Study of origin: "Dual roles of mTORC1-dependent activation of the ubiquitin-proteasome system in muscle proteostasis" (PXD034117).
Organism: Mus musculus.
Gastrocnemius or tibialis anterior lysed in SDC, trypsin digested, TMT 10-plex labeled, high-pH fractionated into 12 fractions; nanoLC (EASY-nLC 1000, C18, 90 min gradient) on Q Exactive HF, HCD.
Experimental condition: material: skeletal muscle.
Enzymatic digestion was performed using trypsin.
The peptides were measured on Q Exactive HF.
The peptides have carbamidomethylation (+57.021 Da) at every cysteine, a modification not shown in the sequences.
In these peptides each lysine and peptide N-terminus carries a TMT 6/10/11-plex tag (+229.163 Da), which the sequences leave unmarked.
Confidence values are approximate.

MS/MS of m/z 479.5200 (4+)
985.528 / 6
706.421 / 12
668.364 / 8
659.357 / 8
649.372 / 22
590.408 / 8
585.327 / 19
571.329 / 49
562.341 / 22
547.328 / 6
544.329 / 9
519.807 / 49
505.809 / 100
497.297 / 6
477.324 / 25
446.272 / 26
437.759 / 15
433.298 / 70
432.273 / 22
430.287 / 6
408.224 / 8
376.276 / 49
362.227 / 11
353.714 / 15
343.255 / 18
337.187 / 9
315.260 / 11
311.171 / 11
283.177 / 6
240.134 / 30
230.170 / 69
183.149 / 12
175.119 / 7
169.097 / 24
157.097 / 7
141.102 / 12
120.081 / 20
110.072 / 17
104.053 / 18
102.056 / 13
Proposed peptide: LSHRPAFMPSEGK, high
Mods: only the fixed ones
Precursor error: -2.2 ppm
Share of listed intensity explained: 63%
Bonds covered: 10 of 12
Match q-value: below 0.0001
Residues whose order the peaks leave open: H3-R4, P5-A6
Interpreted peaks: 376.276 -> y1 +K; 433.298 -> y2 +G; 562.341 -> y3 +E; 649.372 -> y4 +S; 343.255 -> b1 +L; 430.287 -> b2 +S; 362.227 -> b4 2+ +HR; 446.272 -> b6 2+ +PA; 519.807 -> b7 2+ +F; 585.327 -> b8 2+ +M; 544.329 -> y3-H2O; 706.421 -> b4-NH3; 353.714 -> b4-NH3 2+; 437.759 -> b6-NH3 2+; 668.364 -> b10-H2O 2+; 315.260 -> a1; 141.102 -> int(PA-CO); 169.097 -> int(PA); 102.056 -> immonium E; 104.053 -> immonium M; 110.072 -> immonium H; 120.081 -> immonium F; 230.170 -> intact tag